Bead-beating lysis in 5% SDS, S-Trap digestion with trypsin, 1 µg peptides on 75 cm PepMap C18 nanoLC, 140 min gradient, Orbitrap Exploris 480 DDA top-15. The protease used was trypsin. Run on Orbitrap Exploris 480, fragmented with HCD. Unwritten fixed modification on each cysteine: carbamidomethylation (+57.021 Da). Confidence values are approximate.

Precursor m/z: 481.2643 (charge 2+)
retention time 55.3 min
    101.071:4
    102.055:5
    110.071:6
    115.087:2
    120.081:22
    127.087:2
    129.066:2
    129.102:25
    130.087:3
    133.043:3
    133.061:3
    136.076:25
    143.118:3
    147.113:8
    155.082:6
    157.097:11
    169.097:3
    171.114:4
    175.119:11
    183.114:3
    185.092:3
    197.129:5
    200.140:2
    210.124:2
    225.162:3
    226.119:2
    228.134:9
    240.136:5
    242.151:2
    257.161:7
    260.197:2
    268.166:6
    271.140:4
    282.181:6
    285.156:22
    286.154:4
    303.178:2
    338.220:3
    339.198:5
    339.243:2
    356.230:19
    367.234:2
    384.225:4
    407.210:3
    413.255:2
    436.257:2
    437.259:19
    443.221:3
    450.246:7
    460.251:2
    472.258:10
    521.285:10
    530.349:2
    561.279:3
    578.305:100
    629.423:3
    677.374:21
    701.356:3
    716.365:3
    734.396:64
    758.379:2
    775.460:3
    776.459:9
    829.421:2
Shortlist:
- GGLGVGAFQR (0.99)
Chemical formula: C42H68N14O12
Mass error: -0.1 ppm
Ion assignments:
  175.119 y1 +R
  303.178 y2 +Q
  450.246 y3 +F
  521.285 y4 +A
  578.305 y5 +G
  677.374 y6 +V
  734.396 y7 +G
  228.134 b3 +GGL
  285.156 b4 +G
  384.225 b5 +V
  286.154 y2-NH3
  561.279 y5-NH3
  210.124 b3-H2O
  200.140 a3
  257.161 a4
  356.230 a5
  472.258 parent-H2O 2+
  129.066 int(GA)
  129.102 int(GV-CO)
  143.118 int(GL-CO)
  157.097 int(GV)
  171.114 int(GL)
  101.071 imm. Q
  120.081 imm. F